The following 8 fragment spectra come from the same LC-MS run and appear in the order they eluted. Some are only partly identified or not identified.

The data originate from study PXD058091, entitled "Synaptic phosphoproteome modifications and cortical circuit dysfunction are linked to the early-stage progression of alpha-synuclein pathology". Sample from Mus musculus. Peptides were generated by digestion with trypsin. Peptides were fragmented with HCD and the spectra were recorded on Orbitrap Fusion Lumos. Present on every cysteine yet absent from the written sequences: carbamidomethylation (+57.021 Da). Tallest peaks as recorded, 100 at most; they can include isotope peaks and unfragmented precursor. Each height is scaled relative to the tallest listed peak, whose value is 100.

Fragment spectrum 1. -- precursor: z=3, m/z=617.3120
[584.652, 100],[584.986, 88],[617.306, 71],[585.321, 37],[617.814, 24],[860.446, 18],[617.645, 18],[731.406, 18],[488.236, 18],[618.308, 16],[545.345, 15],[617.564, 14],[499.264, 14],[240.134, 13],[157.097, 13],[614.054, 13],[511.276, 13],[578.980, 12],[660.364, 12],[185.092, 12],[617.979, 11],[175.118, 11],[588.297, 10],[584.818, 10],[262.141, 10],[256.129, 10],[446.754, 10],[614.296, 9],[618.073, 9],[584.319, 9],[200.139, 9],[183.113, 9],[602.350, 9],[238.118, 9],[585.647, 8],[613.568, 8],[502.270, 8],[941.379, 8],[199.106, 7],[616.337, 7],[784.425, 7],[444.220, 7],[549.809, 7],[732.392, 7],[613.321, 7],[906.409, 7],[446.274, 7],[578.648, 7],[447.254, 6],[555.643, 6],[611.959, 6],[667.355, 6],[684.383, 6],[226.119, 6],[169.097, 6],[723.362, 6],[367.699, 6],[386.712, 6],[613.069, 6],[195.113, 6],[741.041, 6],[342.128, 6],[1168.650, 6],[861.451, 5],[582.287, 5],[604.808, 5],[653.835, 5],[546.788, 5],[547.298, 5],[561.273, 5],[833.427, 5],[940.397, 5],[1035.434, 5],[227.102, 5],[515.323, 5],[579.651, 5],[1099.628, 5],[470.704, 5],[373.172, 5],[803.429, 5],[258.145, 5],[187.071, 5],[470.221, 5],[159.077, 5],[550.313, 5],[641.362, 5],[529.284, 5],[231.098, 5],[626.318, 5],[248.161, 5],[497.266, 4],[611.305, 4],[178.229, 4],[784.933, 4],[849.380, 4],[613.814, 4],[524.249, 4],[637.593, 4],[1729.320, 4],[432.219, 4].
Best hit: RPSPKES[Phospho]KEADVATVR
Certainty: medium
Alternatives: RPS[Phospho]PKESKEADVATVR, very low
Same sequence; the site is what is uncertain.
Species: Mus musculus
Observed mass: 1848.914 Da
What each peak is for the first candidate: y1 (175.118), y4 (446.274), b8-98^2 (446.754), b8-98^2 M+1 (447.254), b9-98^2 (511.276), y10-98^2 (529.284), y5 (545.345), b10-98^2 (546.788), p-98^3 (584.652), p-98^3 M+1 (584.986), p-98^3 M+2 (585.321), p-18^3 (611.305), p^3 (617.306), p^3 M+1 (617.645), p^3 M+2 (617.979), p^3 M+3 (618.308), b12-98^2 (653.835), y6 (660.364), y7 (731.406), y8 (860.446), y8 M+1 (861.451)

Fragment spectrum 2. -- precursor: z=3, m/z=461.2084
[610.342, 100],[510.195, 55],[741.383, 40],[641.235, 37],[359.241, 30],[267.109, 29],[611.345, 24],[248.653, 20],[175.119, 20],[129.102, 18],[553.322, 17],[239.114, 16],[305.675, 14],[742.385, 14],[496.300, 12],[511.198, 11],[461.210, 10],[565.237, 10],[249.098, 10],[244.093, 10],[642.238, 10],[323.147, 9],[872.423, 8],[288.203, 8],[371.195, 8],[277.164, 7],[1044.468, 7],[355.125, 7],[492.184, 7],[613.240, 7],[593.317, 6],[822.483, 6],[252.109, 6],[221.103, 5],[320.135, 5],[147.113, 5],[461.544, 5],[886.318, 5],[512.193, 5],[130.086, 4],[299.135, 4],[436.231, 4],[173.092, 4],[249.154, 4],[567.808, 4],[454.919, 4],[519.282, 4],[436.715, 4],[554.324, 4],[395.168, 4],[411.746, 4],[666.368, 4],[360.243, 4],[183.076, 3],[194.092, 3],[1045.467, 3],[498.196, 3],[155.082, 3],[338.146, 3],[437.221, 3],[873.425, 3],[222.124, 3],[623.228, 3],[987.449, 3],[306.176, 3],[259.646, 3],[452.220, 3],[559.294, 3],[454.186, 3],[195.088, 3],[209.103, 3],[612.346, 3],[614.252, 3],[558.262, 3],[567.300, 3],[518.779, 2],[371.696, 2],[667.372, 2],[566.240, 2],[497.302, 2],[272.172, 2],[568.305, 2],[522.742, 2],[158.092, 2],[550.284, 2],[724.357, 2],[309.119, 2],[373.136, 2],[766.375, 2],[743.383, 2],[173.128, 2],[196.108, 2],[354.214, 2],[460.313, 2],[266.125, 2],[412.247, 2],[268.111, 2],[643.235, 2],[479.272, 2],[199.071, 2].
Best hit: HEAGDMMGGHAIR
Certainty: high
Modified residues: none
Backbone bonds with an ion: 11 of 12
Species: Mus musculus
Observed mass: 1380.603 Da
What each peak is: y1-17 (158.092), y1 (175.119), GH internal (195.088), HA internal (209.103), a2 (239.114), AGD internal (244.093), y4^2 (248.653), b2-18 (249.098), y4^2 M+1 (249.154), GGH internal (252.109), GHA internal (266.125), b2 (267.109), b2 M+1 (268.111), y5^2 (277.164), y2 (288.203), y6^2 (305.675), y6^2 M+1 (306.176), b3-18 (320.135), GGHA internal (323.147), b3 (338.146), y3 (359.241), y3 M+1 (360.243), y7^2 (371.195), y7^2 M+1 (371.696), EAGD internal (373.136), b4 (395.168), y8^2 (436.715), y8^2 M+1 (437.221), p^3 (461.210), p^3 M+1 (461.544), y4-17 (479.272), b5-18 (492.184), y4 (496.300), y4 M+1 (497.302), b5 (510.195), b5 M+1 (511.198), b10^2 (512.193), y10^2 (522.742), y5 (553.322), y5 M+1 (554.324), y11^2 (558.262), y6-17 (593.317), y6 (610.342), y6 M+1 (611.345), y6 M+2 (612.346), a6 (613.240), b6-18 (623.228), b6 (641.235), b6 M+1 (642.238), y7-17 (724.357), y7 (741.383), y7 M+1 (742.385), y7 M+2 (743.383), y8 (872.423), y8 M+1 (873.425), b9 (886.318), y9 (987.449), y10 (1044.468), y10 M+1 (1045.467)

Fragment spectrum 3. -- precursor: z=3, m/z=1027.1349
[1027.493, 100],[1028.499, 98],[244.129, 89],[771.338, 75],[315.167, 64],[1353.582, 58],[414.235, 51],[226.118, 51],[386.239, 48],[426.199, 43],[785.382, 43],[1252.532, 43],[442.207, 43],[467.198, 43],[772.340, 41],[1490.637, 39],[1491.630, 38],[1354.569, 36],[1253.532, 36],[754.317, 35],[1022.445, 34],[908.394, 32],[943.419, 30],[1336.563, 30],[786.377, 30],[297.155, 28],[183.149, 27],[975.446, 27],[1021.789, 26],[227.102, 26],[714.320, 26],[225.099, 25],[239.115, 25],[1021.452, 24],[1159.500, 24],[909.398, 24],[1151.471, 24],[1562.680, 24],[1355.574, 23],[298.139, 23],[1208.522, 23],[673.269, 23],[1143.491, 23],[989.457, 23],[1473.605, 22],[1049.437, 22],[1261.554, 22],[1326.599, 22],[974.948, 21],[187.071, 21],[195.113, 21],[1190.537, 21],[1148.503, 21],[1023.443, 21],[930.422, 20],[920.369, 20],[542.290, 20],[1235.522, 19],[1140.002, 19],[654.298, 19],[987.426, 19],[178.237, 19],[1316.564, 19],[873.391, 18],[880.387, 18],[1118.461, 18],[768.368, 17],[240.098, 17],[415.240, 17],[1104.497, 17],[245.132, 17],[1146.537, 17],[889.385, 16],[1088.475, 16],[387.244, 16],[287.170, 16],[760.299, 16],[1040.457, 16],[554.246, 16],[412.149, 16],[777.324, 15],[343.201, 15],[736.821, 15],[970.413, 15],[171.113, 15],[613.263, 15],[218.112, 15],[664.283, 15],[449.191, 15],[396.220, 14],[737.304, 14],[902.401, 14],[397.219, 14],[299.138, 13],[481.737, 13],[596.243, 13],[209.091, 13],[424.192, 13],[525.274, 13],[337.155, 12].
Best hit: KDAVQQDGFNSLNTAHTTENHGTGNHSAQ
Certainty: high
Modified residues: none
Backbone bonds with an ion: 18 of 28
Species: Mus musculus
Observed mass: 3078.383 Da
What each peak is: AV internal (171.113), DA internal (187.071), y2 (218.112), HS internal (225.099), b2-18 (226.118), b2-17 (227.102), HT internal (239.115), b2 (244.129), b2 M+1 (245.132), a3 (287.170), b3-18 (297.155), b3-17 (298.139), b3 (315.167), a4 (386.239), a4 M+1 (387.244), b4-18 (396.220), b4 (414.235), b4 M+1 (415.240), y4-18 (424.192), y4 (442.207), b5-17 (525.274), b5 (542.290), y6-17 (596.243), y6 (613.263), y7 (714.320), y14-18^2 (736.821), y14-17^2 (737.304), y8-17 (754.317), y8 (771.338), y8 M+1 (772.340), b7 (785.382), y17-17^2 (880.387), y9 (908.394), y9 M+1 (909.398), b9 (989.457), p-17^3 (1021.452), p-17^3 M+1 (1021.789), y10 (1022.445), y10 M+1 (1023.443), b21-17^2 (1146.537), y11 (1151.471), b11 (1190.537), y12-17 (1235.522), y12 (1252.532), y12 M+1 (1253.532), y13-17 (1336.563), y13 (1353.582), y14-17 (1473.605), y14 (1490.637), y14 M+1 (1491.630)

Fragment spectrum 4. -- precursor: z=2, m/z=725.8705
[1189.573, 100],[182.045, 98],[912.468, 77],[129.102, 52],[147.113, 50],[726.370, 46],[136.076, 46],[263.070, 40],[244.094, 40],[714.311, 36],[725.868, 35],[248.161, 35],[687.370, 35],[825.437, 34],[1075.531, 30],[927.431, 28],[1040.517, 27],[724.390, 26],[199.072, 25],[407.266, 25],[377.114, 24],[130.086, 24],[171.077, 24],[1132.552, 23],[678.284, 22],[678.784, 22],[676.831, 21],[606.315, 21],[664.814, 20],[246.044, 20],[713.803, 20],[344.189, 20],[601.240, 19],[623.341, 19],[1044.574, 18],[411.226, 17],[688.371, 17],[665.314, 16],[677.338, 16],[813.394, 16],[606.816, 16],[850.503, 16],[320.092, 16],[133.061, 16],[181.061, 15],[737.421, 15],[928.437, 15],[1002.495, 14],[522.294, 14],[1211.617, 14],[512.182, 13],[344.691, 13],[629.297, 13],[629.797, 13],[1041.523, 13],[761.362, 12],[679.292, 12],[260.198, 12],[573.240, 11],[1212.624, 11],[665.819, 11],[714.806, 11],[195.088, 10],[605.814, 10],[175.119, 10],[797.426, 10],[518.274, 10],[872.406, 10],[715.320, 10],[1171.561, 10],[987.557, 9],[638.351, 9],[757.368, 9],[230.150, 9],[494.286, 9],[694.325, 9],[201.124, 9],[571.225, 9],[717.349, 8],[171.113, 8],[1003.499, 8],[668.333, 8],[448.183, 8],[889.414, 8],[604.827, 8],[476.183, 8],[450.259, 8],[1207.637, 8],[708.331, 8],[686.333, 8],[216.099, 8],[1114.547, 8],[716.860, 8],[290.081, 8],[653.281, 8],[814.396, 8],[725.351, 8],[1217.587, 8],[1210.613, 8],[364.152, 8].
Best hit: DQYGHLVNIYTK
Certainty: high
Modified residues: none
Backbone bonds with an ion: 10 of 11
Species: Mus musculus
Observed mass: 1449.726 Da
What each peak is: y1-18 (129.102), y1-17 (130.086), imm(Y) (136.076), y1 (147.113), a2 (216.099), y2-18 (230.150), b2 (244.094), y2 (248.161), y3 (411.226), y8^2 (494.286), a5 (573.240), b5 (601.240), y5 (638.351), b6 (714.311), b6 M+1 (715.320), p-18^2 (716.860), p-17^2 (717.349), p^2 (725.868), p^2 M+1 (726.370), y6 (737.421), b7 (813.394), b7 M+1 (814.396), y7 (850.503), b8 (927.431), b8 M+1 (928.437), y8 (987.557), b9 (1040.517), b9 M+1 (1041.523), y9 (1044.574), y10 (1207.637)
Probable second peptide in the scan: DM[Oxidation]GGYSTTTDFIK/2 at m/z 726.32, with y2 (260.198), b2 (263.070), b3 (320.092), b4 (377.114), y3 (407.266), y4 (522.294), y5 (623.341), y6 (724.390), y7 (825.437), y8 (912.468), y9 (1075.531), y10 (1132.552), y11 (1189.573)

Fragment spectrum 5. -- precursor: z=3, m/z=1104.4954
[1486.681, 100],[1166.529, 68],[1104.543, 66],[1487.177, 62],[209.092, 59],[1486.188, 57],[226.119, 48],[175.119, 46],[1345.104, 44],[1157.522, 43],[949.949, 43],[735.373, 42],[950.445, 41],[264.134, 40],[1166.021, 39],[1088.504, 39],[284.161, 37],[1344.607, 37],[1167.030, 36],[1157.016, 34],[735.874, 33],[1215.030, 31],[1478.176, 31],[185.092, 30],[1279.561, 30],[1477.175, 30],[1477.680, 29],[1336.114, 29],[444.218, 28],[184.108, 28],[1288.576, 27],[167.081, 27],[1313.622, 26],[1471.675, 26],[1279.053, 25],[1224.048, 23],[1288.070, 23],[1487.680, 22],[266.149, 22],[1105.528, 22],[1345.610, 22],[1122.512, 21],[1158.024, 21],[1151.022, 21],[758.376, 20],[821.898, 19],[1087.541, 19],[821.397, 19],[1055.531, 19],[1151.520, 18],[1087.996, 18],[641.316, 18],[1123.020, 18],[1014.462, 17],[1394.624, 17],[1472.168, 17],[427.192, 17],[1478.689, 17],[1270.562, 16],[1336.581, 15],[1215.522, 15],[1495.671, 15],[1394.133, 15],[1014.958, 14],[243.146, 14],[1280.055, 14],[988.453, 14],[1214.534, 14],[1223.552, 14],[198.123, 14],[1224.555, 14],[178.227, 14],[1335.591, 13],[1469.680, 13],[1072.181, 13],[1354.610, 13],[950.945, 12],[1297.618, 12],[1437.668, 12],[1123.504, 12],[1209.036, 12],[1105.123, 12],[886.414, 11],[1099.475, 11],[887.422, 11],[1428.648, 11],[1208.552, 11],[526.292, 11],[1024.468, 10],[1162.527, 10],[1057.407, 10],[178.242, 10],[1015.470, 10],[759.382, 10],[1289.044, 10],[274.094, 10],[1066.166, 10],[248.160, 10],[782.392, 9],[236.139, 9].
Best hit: NKPSVLEDSS[Phospho]FEGAEGDRPEVTESINPGDR
Certainty: fairly high
Alternatives: NKPSVLEDS[Phospho]SFEGAEGDRPEVTESINPGDR, very low
Same sequence; the site is what is uncertain.
Modified residues: phosphorylation on S10
Backbone bonds with an ion: 14 of 29
Species: Mus musculus
Observed mass: 3310.464 Da
What each peak is for the first candidate: PS-18 internal (167.081), y1 (175.119), PS internal (185.092), b2-17 (226.119), b2 (243.146), PSV-18 internal (266.149), PSV internal (284.161), y4-17 (427.192), y4 (444.218), b5 (526.292), PSVLED internal (641.316), y13^2 (735.373), y13^2 M+1 (735.874), y7 (758.376), y7 M+1 (759.382), y15^2 (821.397), y15^2 M+1 (821.898), y18^2 (949.949), y18^2 M+1 (950.445), y18^2 M+2 (950.945), y9 (988.453), y19^2 (1014.462), y19^2 M+1 (1014.958), y10 (1087.541), y20^2 (1087.996), y20^2 M+1 (1088.504), y21-98^2 (1122.512), y21-98^2 M+1 (1123.020), b21^2 (1162.527), y22-98^2 (1166.021), y22-98^2 M+1 (1166.529), y22-98^2 M+2 (1167.030), y22^2 (1215.030), y22^2 M+1 (1215.522), y23-98^2 (1223.552), y23-98^2 M+1 (1224.048), y23-98^2 M+2 (1224.555), y24-98^2 (1288.070), y24-98^2 M+1 (1288.576), y12 (1313.622), y25-98^2 (1344.607), y25-98^2 M+1 (1345.104), y25-98^2 M+2 (1345.610), y26-98^2 (1394.133), y26-98^2 M+1 (1394.624), y27-98^2 (1437.668), y28-98^2 (1486.188), y28-98^2 M+1 (1486.681), y28-98^2 M+2 (1487.177), y28-98^2 M+3 (1487.680)

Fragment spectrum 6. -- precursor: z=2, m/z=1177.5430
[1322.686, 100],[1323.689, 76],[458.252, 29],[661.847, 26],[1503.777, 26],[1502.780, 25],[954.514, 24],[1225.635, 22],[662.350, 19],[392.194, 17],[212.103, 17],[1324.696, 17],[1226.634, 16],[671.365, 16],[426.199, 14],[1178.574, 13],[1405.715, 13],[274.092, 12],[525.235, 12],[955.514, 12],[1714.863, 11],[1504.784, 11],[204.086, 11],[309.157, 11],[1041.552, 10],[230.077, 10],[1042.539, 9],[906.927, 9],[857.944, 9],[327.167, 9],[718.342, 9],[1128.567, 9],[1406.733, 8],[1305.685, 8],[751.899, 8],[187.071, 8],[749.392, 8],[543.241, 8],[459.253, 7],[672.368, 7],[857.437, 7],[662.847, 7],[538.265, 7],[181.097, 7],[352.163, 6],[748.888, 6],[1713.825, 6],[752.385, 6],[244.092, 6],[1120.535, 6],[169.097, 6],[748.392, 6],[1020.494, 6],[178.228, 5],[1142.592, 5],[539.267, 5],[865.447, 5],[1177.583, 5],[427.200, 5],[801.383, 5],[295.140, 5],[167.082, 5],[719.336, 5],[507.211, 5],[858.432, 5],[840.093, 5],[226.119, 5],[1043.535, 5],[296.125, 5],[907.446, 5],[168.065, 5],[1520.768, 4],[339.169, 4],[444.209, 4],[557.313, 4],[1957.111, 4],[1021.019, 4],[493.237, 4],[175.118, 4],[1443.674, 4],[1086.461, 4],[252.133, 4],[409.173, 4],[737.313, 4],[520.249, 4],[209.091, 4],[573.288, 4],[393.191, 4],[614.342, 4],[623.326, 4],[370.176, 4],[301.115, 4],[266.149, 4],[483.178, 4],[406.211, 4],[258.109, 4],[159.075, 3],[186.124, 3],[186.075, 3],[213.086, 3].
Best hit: ESPAGTPNPT[Phospho]PPSSPSVGGVPWR
Certainty: high
Modified residues: phosphorylation on T10
Backbone bonds with an ion: 11 of 22
Species: Mus musculus
Observed mass: 2353.071 Da
What each peak is: GT internal (159.075), PA internal (169.097), y1 (175.118), PN internal (212.103), PAG internal (226.119), b3-18 (296.125), PNP internal (309.157), PAGT internal (327.167), y3 (458.252), y3 M+1 (459.253), b6-18 (525.235), PAGTPN internal (538.265), PAGTPN internal M+1 (539.267), b6 (543.241), y4 (557.313), y5 (614.342), y13^2 (661.847), y13^2 M+1 (662.350), y13^2 M+2 (662.847), y6 (671.365), y6 M+1 (672.368), b8-17 (737.313), y15-98^2 (751.899), y17-98^2 (857.437), y17-98^2 M+1 (857.944), y9 (954.514), y9 M+1 (955.514), y10 (1041.552), y11 (1128.567), y12 (1225.635), y12 M+1 (1226.634), y13 (1322.686), y13 M+1 (1323.689), y13 M+2 (1324.696), y14-98 (1405.715), y15-98 (1502.780), y15-98 M+1 (1503.777), y15-98 M+2 (1504.784)

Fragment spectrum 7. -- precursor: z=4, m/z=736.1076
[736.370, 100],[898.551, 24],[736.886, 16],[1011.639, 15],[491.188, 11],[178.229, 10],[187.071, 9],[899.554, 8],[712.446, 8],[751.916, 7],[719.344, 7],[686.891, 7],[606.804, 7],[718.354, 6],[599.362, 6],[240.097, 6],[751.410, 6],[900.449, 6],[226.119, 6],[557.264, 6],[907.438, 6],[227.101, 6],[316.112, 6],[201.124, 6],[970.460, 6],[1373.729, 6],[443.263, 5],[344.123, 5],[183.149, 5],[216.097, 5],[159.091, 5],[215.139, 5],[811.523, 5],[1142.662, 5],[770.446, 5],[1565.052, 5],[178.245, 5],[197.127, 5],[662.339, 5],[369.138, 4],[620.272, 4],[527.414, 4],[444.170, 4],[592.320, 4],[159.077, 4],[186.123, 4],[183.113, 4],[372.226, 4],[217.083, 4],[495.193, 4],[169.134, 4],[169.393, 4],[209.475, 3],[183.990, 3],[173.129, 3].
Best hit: ADEQLKQSLS[Phospho]EMEETMLSVLRPAQK
Certainty: fairly high
Alternatives: ADEQLKQS[Phospho]LSEMEETMLSVLRPAQK, very low
Same sequence; the site is what is uncertain.
Modified residues: phosphorylation on S10
Backbone bonds with an ion: 15 of 24
Species: Mus musculus
Observed mass: 2940.401 Da
What each peak is for the first candidate: a2 (159.077), b2 (187.071), b3 (316.112), y4 (443.263), b4 (444.170), b5 (557.264), y5 (599.362), y12^2 (686.891), y6 (712.446), y24^4 (718.354), y13^2 (751.410), y13^2 M+1 (751.916), y7 (811.523), y8 (898.551), y8 M+1 (899.554), b8 (900.449), y9 (1011.639), y10 (1142.662)

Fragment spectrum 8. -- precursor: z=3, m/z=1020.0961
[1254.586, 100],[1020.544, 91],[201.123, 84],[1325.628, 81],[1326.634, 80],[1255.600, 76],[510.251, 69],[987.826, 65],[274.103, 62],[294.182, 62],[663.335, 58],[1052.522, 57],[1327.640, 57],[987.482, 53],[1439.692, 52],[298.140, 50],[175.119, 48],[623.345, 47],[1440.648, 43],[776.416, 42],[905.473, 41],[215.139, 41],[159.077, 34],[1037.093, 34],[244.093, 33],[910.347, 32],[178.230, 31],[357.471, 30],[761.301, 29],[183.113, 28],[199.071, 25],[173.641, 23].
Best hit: ASGDGES[Phospho]LDEDSEFTLASDFEIGHFFR
Certainty: low
Alternatives: ASGDGESLDEDS[Phospho]EFTLASDFEIGHFFR, very low; ASGDGESLDEDSEFT[Phospho]LASDFEIGHFFR, very low
Same sequence; the site is what is uncertain.
Species: Mus musculus
Observed mass: 3057.266 Da
What each peak is for the first candidate: b2 (159.077), y1 (175.119), ASD internal (274.103), y5 (663.335), y6 (776.416), y7 (905.473), y8 (1052.522), y10 (1254.586), y11 (1325.628), y11 M+1 (1326.634), y11 M+2 (1327.640)